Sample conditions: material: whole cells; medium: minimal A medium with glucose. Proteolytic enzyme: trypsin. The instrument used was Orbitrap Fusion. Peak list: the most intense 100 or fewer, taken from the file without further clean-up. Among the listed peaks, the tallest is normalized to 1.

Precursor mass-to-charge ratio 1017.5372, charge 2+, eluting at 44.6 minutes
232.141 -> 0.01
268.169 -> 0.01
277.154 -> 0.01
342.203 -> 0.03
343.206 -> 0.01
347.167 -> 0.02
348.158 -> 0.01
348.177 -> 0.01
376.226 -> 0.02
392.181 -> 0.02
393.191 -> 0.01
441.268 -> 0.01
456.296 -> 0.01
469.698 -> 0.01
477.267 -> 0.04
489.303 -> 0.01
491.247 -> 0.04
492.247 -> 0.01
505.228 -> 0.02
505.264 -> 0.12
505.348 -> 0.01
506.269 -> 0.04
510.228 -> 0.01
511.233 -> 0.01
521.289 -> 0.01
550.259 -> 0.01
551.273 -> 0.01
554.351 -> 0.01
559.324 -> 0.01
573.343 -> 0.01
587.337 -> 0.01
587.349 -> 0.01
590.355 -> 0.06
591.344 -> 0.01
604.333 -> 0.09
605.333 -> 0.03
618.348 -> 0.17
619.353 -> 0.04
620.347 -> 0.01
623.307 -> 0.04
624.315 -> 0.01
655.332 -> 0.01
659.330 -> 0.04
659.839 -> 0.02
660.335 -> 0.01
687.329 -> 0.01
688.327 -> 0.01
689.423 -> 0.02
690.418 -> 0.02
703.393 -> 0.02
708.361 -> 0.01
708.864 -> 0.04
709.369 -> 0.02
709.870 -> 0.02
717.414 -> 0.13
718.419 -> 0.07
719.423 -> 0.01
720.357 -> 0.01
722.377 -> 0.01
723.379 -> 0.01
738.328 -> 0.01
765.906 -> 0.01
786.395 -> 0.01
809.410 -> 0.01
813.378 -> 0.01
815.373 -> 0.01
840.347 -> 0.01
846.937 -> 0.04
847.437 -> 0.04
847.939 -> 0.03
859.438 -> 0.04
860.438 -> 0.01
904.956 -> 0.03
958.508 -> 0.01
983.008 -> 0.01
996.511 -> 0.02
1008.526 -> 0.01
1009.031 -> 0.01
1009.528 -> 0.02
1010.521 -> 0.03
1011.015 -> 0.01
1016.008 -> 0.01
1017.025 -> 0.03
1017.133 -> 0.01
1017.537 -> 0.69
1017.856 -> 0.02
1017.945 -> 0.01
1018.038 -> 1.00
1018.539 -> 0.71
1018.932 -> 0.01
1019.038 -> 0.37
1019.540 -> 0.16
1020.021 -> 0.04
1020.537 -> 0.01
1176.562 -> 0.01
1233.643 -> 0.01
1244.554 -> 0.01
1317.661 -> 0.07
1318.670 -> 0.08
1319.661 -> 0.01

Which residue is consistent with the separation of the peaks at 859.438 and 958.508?
A gap of 99.070 fits valine (V), residue mass 99.068.

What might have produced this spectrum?
1. LLDYIVPDFVHVLYN[Deamidated]GR, probability 98%

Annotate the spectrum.
mz,ion
1018.038,parent++ isotope
1018.539,parent++ 2nd isotope
1017.537,parent++
1019.038,parent++ 3rd isotope
618.348,b5
717.414,b6
505.264,b4
1318.670,y11 isotope
718.419,b6 isotope
1317.661,y11
590.355,a5
619.353,b5 isotope
847.437,y14++ isotope
491.247,int DYIV
623.307,y5
708.864,y12++
846.937,y14++
859.438,y7
506.269,b4 isotope
477.267,a4
659.330,y11++
342.203,b3
847.939,y14++ 2nd isotope
347.167,y3
392.181,int LDY
709.369,y12++ isotope
689.423,a6
709.870,y12++ 2nd isotope
860.438,y7 isotope
1008.526,parent-H2O++
722.377,y6
232.141,y2
492.247,int DYIV isotope
723.379,y6 isotope
719.423,b6 2nd isotope
510.228,y4
624.315,y5 isotope
958.508,y8
1009.031,parent-H2O++ isotope
343.206,b3 isotope
277.154,int YI

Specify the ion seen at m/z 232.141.
Identity of m/z 232.141: y2 - the last 2 residues (GR), charge 1+.

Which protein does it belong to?
ATP-dependent transporter SufC (sufC, A0A1G5BKR8, Flavobacterium anhuiense), residues 207 to 223.